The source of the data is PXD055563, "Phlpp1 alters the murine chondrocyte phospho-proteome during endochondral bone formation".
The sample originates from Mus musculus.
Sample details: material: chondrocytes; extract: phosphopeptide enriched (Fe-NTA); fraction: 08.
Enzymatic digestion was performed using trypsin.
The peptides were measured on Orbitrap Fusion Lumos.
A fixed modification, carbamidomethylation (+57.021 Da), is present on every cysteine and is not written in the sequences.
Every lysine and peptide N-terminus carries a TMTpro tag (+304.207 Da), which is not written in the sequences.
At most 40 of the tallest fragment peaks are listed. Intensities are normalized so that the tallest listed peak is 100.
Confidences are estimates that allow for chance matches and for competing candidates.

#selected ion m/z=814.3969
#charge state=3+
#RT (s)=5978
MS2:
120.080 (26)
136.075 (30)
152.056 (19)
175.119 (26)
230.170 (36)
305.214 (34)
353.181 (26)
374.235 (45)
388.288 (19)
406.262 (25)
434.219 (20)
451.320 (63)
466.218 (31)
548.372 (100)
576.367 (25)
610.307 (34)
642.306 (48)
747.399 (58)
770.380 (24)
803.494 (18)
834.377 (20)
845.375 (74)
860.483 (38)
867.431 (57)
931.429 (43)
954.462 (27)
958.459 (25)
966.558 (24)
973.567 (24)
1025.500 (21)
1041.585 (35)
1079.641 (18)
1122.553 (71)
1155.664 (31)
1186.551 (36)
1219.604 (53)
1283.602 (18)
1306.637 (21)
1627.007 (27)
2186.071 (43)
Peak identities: 120.080 = Imm-F | 175.119 = y1 | 305.214 = whole tag | 353.181 = internal SPPA | 434.219 = y8-CH4SO++ | 466.218 = y8++ | 610.307 = y12-CH4SO++ | 642.306 = y12++ | 747.399 = b4-H3PO4 | 770.380 = y7-CH4SO | 834.377 = y7 | 845.375 = b4 | 860.483 = b5-H3PO4 | 867.431 = y8-CH4SO | 931.429 = y8 | 954.462 = y9-CH4SO | 958.459 = b5 | 973.567 = b6-H3PO4 | 1025.500 = y10-CH4SO | 1122.553 = y11-CH4SO | 1186.551 = y11 | 1219.604 = y12-CH4SO | 1283.602 = y12 | 1306.637 = y13-CH4SO
First choice: S[Phospho]PFEIISPPASPPEM[Oxidation]TGQR
Match confidence: 90%
Elemental formula: C98[13C]7H167N24[15N]2O36PS
Calculated mass: 2440.1670 Da
Mass error: +0.8 ppm
Intensity explained: 61%
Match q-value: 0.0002
Source protein: Microtubule-associated protein 1A (Map1a, Q9QYR6)
Location: 1762-1780
Taxon: Mus musculus